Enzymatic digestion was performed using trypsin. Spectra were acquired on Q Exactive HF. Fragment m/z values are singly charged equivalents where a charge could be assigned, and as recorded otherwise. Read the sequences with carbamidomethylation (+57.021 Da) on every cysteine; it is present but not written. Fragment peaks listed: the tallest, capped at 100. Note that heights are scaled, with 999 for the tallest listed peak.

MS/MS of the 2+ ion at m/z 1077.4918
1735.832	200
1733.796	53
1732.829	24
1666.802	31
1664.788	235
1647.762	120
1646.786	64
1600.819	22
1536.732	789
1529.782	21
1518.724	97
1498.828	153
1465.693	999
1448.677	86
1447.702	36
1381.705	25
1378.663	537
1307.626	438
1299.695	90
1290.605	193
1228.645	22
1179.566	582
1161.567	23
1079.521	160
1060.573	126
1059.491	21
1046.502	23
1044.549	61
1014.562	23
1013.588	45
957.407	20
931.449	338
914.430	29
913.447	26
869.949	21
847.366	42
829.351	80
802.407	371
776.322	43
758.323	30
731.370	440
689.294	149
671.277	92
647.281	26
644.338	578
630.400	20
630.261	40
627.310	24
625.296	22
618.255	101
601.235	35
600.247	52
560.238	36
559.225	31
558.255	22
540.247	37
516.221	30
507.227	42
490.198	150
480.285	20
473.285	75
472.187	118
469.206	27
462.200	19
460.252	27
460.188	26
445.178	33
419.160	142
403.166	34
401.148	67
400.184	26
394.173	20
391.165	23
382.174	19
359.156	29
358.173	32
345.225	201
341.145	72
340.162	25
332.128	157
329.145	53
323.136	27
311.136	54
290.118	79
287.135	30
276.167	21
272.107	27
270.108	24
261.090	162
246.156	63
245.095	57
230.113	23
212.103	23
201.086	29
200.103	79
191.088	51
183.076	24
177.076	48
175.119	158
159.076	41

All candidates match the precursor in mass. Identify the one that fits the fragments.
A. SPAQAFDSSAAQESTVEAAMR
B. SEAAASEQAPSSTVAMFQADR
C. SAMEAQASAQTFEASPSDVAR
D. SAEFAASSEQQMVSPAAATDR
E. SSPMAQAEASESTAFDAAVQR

Answer: C (SAMEAQASAQTFEASPSDVAR). b and y ions matched: 1 for A, 2 for B, 23 for C, 2 for D and 3 for E.

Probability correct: 0.99
Peak labels: 175.119 [y1] | 246.156 [y2] | 345.225 [y3] | 460.252 [y4] | 644.338 [y6] | 731.370 [y7] | 802.407 [y8] | 931.449 [y9] | 1179.566 [y11] | 1307.626 [y12] | 1378.663 [y13] | 1465.693 [y14] | 1536.732 [y15] | 1664.788 [y16] | 1735.832 [y17] | 159.076 [b2] | 290.118 [b3] | 419.160 [b4] | 490.198 [b5] | 618.255 [b6] | 689.294 [b7] | 776.322 [b8] | 847.366 [b9] | 627.310 [y6-NH3] | 913.447 [y9-H2O] | 914.430 [y9-NH3] | 1290.605 [y12-NH3] | 1448.677 [y14-NH3] | 1518.724 [y15-H2O] | 1646.786 [y16-H2O] | 1647.762 [y16-NH3] | 272.107 [b3-H2O] | 401.148 [b4-H2O] | 472.187 [b5-H2O] | 600.247 [b6-H2O] | 601.235 [b6-NH3] | 671.277 [b7-H2O] | 758.323 [b8-H2O] | 829.351 [b9-H2O] | 957.407 [b10-H2O] | 391.165 [a4] | 462.200 [a5] | 183.076 [internal EA-H2O] | 200.103 [internal AQ] | 201.086 [internal EA] | 212.103 [internal QT-H2O] | 230.113 [internal QT] | 261.090 [internal ME] | 287.135 [internal QAS] | 311.136 [internal EAQ-H2O] | 329.145 [internal EAQ] | 332.128 [internal AME] | 358.173 [internal AQAS] | 400.184 [internal EAQA] | 403.166 [internal AMEA] | 460.188 [internal MEAQ]